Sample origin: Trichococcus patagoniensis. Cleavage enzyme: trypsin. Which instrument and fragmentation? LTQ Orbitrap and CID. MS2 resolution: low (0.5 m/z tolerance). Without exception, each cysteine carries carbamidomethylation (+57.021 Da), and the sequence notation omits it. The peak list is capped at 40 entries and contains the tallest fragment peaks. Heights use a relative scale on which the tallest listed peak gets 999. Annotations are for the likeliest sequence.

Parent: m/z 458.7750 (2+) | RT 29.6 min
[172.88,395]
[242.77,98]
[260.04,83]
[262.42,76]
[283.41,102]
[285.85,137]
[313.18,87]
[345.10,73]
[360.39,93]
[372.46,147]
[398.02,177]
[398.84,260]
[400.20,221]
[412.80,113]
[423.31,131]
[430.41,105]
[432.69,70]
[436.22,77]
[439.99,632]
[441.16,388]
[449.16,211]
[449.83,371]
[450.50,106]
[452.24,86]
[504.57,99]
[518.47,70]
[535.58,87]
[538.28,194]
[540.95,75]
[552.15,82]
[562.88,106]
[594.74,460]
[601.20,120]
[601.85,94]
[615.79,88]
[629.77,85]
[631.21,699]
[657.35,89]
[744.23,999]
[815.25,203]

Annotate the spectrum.
744.23 -> y_6, 631.21 -> y_5, 172.88 -> b_2, 449.83 -> precursor-H2O++, 815.25 -> y_7, 372.46 -> y_6++, 285.85 -> b_3, 260.04 -> y_2

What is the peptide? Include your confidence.
TAILEELK
ID confidence: 95%
Lower-ranked matches: n/a

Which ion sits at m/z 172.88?
m/z 172.88: b_2, the first 2 residues (TA), charge 1+.